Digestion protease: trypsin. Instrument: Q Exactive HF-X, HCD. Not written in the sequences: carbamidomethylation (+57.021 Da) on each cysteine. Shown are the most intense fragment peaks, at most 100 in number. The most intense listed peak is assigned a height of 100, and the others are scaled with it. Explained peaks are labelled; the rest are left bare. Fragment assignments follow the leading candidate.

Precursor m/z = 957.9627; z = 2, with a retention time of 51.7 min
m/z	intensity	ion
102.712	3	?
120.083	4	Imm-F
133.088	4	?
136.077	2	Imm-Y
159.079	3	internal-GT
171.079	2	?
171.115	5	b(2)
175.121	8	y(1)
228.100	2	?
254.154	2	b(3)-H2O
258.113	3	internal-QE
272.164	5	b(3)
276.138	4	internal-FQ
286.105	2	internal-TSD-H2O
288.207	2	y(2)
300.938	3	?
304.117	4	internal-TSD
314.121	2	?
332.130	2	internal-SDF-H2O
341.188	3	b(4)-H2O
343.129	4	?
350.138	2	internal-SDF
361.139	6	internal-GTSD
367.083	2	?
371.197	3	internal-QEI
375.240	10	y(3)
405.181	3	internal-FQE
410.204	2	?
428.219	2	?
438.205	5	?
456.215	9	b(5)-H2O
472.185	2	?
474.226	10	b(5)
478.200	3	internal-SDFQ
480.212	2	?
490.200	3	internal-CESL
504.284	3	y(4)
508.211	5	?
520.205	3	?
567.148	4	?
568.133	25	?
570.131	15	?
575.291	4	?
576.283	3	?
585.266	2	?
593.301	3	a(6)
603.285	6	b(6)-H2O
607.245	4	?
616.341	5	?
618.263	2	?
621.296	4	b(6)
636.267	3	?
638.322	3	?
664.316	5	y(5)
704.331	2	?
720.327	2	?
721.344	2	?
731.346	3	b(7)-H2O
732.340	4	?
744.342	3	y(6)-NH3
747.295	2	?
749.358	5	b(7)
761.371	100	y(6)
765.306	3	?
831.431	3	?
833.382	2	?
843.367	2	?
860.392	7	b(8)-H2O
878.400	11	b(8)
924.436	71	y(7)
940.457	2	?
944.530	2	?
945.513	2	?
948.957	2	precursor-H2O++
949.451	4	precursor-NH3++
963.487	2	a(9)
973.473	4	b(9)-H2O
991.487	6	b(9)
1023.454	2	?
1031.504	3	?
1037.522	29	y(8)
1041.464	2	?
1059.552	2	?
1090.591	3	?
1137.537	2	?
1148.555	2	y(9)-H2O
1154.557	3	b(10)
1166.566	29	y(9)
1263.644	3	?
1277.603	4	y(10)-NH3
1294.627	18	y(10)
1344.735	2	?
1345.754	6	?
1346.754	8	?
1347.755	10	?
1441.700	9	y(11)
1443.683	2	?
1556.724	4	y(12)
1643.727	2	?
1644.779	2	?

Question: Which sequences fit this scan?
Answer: IGTSDFQEIYPCESLR [99%]